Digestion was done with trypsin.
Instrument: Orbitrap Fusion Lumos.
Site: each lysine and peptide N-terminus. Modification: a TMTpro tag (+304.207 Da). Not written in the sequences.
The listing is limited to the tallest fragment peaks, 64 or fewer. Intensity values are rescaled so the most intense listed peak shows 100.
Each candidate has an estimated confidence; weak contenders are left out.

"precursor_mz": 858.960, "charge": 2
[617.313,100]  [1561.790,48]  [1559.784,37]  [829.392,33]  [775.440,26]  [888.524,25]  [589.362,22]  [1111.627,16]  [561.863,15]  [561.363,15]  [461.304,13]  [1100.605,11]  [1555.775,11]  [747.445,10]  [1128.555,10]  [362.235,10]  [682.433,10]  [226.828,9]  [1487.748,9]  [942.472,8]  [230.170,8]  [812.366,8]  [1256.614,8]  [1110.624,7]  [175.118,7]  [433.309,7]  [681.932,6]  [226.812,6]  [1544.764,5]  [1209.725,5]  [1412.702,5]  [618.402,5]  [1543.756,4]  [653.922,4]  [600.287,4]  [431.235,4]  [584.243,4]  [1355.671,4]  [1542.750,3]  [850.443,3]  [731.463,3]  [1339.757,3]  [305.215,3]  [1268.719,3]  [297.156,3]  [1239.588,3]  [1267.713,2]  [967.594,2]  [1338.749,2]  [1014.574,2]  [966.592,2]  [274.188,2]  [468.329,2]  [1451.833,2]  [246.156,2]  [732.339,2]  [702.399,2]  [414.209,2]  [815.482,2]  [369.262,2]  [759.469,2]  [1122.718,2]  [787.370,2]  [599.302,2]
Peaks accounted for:
ion	m/z
y1	175.118
y2	246.156
tag ion	305.215
b1	362.235
y4-NH3	414.209
y4	431.235
a2	433.309
b2	461.304
a3	561.363
int. PDWGQ	584.243
b3	589.362
y5-NH3	600.287
y5	617.313
y6	732.339
a4	747.445
b4	775.440
y7-NH3	812.366
y7	829.392
parent-NH3²⁺	850.443
b5	888.524
y8	942.472
b7	1100.605
y9	1128.555
y10-NH3	1239.588
y10	1256.614
y11	1355.671
Possible peptides: {"GVQWIPDWGQAR": "firm, 99%"}
Calculated mass: 1715.9068 Da
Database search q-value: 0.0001
Precursor neutral mass: 1715.905 Da